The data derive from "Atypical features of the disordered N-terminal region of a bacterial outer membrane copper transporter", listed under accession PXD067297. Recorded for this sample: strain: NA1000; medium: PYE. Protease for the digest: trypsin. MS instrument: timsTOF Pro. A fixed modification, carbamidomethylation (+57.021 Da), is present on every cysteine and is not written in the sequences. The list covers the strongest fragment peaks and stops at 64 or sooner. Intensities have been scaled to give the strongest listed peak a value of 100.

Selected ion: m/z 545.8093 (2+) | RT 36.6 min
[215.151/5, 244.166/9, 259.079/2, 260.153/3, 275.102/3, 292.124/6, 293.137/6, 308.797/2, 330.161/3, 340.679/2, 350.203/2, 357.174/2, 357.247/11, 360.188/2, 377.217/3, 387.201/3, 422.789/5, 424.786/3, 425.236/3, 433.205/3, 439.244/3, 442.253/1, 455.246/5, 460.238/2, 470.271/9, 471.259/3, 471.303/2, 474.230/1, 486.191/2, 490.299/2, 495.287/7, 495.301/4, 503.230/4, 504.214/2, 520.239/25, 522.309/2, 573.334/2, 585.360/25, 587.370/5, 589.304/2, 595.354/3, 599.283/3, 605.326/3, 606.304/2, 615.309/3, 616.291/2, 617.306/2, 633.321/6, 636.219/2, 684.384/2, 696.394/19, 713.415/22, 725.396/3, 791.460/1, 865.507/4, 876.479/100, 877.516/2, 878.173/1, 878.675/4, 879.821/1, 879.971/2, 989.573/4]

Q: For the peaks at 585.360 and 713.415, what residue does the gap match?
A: Observed 128.055, residue mass 128.059, matched to glutamine (Q).

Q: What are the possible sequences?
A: TIYQLDLPK
Match confidence: 0.99

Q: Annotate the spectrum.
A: 876.479 (y7), 585.360 (y5), 520.239 (int(YQLD)), 713.415 (y6), 696.394 (y6-NH3), 357.247 (y3), 244.166 (y2), 495.287 (y8++), 455.246 (y4-NH3), 989.573 (y8), 350.203 (a3), 360.188 (b3-H2O), 357.174 (int(QLD))